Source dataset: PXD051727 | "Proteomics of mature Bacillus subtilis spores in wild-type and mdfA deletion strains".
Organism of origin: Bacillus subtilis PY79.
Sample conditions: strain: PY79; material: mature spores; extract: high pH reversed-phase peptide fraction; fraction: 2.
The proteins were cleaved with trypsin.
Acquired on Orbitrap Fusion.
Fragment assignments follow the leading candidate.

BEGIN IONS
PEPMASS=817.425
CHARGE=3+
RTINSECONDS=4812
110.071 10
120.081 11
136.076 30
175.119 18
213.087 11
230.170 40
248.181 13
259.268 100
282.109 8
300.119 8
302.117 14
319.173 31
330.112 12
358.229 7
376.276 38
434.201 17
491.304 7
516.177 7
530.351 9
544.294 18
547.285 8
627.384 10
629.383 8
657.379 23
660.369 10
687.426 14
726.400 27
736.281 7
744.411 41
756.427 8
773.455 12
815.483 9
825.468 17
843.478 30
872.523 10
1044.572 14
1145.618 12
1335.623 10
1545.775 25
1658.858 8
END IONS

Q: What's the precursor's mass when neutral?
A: Multiplying (m/z − 1.00728) by 3 gives a neutral mass of 2449.253 Da.

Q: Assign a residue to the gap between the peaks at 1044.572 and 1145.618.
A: Taking the difference yields 101.046, in agreement with threonine (T), residue mass 101.048.

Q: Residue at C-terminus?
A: That is arginine (R).

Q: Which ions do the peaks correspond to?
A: {"imm Y": 136.08, "y1": 175.12, "internal PD": 213.09, "tag ion": 230.17, "internal PDS-H2O": 282.11, "internal PDS": 300.12, "y3": 319.17, "b1": 358.23, "y4": 434.20, "b3": 544.29, "y5": 547.29, "a4": 629.38, "b4": 657.38, "y6": 660.37, "b5-H2O": 726.40, "b5": 744.41, "y7-NH3": 756.43, "y7": 773.46, "a6": 815.48, "b6-H2O": 825.47, "b6": 843.48, "y8": 872.52, "y10": 1044.57, "y11": 1145.62}

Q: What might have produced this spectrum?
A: [TMT6plex]-QEGISVPDSYTGDVILLDGSR
Confidence in the match: 99%
Close rivals: none

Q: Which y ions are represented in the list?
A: y1, y3, y4, y5, y6, y7, y8, y10 and y11.

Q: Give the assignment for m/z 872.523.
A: The ion y8 gives the peak at m/z 872.523; it corresponds to the last 8 residues (VILLDGSR), charge 1+.

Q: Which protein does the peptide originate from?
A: Surfactin synthase subunit 1 (srfAA, P27206), residues 2649 to 2669 (not unique: other genes encoding it, 1).

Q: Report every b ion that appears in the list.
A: b1, b3, b4, b5 and b6.